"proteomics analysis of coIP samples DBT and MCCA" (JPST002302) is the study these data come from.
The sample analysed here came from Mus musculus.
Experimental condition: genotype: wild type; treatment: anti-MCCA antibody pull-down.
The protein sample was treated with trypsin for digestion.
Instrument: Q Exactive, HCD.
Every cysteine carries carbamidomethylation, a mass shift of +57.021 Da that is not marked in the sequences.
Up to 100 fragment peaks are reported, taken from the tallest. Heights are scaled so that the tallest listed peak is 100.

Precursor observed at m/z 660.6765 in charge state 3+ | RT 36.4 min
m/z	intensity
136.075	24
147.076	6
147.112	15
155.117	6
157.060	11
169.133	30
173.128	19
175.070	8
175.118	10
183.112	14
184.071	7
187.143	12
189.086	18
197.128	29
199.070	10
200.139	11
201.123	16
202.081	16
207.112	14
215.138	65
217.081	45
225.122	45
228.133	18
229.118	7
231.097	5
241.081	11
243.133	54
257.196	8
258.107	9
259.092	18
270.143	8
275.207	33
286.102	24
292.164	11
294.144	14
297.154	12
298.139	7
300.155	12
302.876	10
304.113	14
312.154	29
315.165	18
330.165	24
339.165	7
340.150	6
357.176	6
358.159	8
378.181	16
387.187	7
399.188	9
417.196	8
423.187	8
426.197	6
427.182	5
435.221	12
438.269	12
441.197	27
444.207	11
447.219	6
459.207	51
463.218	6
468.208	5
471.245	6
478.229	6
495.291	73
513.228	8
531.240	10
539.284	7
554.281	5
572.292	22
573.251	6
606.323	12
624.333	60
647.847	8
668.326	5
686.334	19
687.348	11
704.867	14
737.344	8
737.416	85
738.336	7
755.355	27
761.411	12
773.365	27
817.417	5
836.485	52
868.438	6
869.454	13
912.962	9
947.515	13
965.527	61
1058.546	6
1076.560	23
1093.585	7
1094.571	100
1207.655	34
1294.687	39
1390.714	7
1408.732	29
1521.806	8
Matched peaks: none made
Proposed sequence: no reliable match
Precursor neutral mass: 1979.008 Da